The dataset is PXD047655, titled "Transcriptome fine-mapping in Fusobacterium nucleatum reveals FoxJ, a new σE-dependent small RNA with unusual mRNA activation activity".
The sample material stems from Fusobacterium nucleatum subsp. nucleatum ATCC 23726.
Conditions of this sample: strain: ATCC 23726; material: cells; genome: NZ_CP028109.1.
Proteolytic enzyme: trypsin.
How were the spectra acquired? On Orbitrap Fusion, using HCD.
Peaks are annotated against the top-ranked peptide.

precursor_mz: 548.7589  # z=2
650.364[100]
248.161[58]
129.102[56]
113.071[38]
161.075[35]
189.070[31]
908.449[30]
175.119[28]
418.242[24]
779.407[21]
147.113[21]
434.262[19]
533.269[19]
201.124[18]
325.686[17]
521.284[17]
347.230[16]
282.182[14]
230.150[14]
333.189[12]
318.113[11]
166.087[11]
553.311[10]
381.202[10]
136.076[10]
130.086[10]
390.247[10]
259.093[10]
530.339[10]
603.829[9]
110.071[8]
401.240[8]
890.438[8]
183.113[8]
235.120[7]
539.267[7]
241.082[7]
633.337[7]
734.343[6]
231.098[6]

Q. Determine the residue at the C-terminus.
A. R = arginine.

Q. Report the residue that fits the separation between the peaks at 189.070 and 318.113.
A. The distance between the peaks is 129.043, which fits the residue mass of glutamate (E), 129.043.

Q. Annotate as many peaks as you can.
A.
175.119	y1 +R
390.247	y3 +SK
553.311	y4 +Y
650.364	y5 +P
325.686	y5++
779.407	y6 +E
908.449	y7 +E
189.070	b2 +GM
318.113	b3 +E
633.337	y5-NH3
381.202	y6-H2O++
890.438	y7-H2O
161.075	a2
231.098	EE-CO internal
241.082	EE-H2O internal
259.093	EE internal
136.076	imm(Y)

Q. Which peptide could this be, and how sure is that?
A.
1) GMEEPYSKR, 99%

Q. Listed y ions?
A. y1, y3, y4, y5, y6 and y7.

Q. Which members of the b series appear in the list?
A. b2 and b3.